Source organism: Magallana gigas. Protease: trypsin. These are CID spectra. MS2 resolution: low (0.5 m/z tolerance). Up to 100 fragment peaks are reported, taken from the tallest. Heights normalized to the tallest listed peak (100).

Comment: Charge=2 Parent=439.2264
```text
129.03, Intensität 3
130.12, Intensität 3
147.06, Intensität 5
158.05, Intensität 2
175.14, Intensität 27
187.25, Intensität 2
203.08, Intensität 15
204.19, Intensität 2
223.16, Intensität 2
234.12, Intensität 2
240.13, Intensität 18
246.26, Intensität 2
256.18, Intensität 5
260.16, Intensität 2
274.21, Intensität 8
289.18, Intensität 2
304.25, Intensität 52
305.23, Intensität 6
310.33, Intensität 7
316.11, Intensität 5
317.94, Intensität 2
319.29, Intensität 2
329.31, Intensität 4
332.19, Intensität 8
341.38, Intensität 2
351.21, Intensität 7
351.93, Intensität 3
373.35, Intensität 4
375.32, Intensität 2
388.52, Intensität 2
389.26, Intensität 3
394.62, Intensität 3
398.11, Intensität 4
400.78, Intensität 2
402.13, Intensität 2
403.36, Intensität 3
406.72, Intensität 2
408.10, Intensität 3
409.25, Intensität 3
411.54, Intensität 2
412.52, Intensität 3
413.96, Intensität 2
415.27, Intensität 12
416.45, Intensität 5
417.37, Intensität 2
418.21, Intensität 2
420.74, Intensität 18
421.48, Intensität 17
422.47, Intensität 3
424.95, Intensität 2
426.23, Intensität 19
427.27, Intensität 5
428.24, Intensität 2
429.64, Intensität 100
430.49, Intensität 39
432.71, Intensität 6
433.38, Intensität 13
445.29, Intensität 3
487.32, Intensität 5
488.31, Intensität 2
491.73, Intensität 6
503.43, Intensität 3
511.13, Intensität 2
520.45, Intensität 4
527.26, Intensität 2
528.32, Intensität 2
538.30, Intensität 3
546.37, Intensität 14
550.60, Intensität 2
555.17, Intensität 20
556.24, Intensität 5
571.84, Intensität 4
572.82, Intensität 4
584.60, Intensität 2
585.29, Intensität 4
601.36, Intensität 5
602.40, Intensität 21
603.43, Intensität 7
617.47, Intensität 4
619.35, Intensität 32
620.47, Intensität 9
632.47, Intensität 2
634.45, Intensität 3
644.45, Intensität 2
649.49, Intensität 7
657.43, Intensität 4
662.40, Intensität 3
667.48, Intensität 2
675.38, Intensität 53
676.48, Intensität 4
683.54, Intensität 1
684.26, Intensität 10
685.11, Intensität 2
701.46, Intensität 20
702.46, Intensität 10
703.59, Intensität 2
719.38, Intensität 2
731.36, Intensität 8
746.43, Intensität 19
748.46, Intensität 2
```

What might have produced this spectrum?
MAELKASQ
Assignment confidence: 0.99
Alternative assignments: none

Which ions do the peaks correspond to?
147.06 is y1; 433.38 is y4; 546.37 is y5; 675.38 is y6; 746.43 is y7; 203.08 is b2; 332.19 is b3; 445.29 is b4; 731.36 is b7; 415.27 is y4-H2O; 175.14 is a2; 304.25 is a3; 676.48 is y6 M+1

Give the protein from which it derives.
Aconitate hydratase, mitochondrial (CGI_10020381, K1QMY1), residues 776 to 783 (not unique: other genes encoding it, 7).

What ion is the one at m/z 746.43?
At m/z 746.43 the ion is y7, which denotes the last 7 residues (AELKASQ), charge 1+.